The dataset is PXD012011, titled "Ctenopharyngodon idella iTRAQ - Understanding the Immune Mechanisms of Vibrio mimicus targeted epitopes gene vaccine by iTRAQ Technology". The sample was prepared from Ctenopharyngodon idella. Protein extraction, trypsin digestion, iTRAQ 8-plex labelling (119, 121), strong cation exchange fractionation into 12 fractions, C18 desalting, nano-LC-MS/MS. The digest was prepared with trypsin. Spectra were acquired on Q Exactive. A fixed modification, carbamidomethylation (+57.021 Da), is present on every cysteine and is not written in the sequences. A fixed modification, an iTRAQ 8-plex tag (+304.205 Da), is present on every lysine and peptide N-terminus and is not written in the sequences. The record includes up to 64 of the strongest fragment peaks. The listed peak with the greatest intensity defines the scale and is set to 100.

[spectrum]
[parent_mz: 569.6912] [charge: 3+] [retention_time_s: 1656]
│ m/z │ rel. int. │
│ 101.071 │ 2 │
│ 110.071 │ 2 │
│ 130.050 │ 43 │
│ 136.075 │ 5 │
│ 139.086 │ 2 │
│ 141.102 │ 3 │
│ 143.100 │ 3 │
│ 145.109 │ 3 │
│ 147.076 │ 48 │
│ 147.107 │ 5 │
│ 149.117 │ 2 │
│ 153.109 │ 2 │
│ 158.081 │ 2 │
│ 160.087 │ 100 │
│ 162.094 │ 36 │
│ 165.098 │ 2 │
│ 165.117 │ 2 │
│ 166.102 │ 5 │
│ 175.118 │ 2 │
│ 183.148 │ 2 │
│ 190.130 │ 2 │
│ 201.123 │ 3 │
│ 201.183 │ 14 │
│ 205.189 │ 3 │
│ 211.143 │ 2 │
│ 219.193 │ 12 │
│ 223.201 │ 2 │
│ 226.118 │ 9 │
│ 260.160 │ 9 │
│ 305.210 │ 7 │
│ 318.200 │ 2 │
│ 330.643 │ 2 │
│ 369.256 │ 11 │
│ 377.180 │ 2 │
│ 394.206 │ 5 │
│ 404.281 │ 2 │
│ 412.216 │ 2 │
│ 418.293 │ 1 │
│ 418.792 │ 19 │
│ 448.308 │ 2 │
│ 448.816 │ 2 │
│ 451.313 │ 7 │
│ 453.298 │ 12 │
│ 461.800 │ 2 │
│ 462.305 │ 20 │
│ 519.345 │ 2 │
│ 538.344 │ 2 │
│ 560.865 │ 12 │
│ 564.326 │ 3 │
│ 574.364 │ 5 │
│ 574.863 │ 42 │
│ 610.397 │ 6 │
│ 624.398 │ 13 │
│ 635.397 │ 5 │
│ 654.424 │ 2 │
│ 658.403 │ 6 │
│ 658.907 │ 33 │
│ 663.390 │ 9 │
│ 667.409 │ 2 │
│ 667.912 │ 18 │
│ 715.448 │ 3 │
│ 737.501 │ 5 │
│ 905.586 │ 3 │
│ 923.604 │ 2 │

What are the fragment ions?
147.076: y1 +Q
260.160: y2 +L
737.501: b1 +K
369.256: b1++
418.792: b2++ +V
923.604: b3 +S
462.305: b3++
574.863: b5++ +PQ
624.398: b6++ +V
667.912: b7++ +S
130.050: y1-NH3
905.586: b3-H2O
453.298: b3-H2O++
658.907: b7-H2O++
715.448: b8-H2O++
201.123: SL internal
226.118: PQ internal
412.216: VSPQ internal
101.071: Imm-Q
305.210: intact tag

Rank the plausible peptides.
KVSPQVSLLQ
Reliability: 0.99

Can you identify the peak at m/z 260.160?
The peak at m/z 260.160 comes from y2, that is, the last 2 residues (LQ), charge 1+.

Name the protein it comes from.
MHC class I antigen (A0A141BTL5), residues 196 to 205; number of other genes with the same peptide: 45.

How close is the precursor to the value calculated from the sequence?
The calculated m/z equals 569.6923; accordingly, the error equals -2.0 ppm.